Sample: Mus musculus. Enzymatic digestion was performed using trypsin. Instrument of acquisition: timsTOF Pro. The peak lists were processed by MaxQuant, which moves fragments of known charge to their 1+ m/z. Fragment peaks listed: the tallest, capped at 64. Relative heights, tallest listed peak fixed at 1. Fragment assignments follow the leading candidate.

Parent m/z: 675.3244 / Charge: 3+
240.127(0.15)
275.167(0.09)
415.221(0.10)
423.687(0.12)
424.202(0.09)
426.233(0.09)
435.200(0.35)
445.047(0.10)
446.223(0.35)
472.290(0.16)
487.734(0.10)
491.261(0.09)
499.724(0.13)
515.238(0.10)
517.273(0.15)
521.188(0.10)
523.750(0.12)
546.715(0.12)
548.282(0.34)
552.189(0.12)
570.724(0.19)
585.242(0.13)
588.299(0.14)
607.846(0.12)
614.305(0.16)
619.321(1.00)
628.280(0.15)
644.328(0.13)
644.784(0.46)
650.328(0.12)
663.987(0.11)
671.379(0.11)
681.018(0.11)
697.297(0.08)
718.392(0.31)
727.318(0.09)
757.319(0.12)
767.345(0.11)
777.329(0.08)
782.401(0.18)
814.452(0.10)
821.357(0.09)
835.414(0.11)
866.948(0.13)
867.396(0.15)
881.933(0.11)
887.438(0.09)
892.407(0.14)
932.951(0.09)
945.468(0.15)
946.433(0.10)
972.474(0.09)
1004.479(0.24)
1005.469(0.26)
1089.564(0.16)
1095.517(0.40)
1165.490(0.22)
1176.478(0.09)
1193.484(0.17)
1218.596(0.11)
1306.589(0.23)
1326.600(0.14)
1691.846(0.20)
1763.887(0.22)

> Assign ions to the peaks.
275.17	y2
435.20	y3
548.28	y4
619.32	y5
718.39	y6
1089.56	y9
1691.85	y14
881.93	y15 2+
588.30	y15 3+
821.36	b7
1193.48	b10
1306.59	b11
814.45	y7-NH3
1176.48	b10-NH3
644.78	b11-H2O 2+
1165.49	a10

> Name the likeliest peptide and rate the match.
1. C(cam)TASC(cam)LKNEELVALC(cam)QK [99%]